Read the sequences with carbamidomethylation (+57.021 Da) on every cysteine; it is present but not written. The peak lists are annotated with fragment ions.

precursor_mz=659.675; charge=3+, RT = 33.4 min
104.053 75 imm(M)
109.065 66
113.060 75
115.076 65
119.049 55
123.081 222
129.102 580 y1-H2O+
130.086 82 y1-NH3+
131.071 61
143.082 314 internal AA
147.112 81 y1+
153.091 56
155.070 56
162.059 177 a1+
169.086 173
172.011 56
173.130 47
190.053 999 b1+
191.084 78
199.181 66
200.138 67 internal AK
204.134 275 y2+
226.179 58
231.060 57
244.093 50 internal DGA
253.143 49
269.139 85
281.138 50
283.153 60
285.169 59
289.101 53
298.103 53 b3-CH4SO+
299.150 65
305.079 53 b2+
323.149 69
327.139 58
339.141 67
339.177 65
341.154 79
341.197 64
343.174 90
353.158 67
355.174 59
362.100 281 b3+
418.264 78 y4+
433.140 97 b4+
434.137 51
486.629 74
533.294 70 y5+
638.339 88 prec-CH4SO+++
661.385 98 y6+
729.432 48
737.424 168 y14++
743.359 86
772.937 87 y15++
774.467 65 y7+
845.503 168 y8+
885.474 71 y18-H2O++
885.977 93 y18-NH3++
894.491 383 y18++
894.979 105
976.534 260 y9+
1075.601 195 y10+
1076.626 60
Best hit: (ac)-M(ox)DGAAAAKQVMALKDTIGK, probability 99%
Elemental formula: C83H145N23O28S2
Monoisotopic mass: 1976.0071 Da
Explained intensity: 65%
Bond coverage: 14 of 18
Taxon: Homo sapiens
Measured neutral mass: 1976.003 Da
Residues whose order the peaks leave open: A6-Q9, T16-I17

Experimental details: Source species: Homo sapiens. Sample details: material: ejaculated spermatozoa. The peptide ions were fragmented by HCD.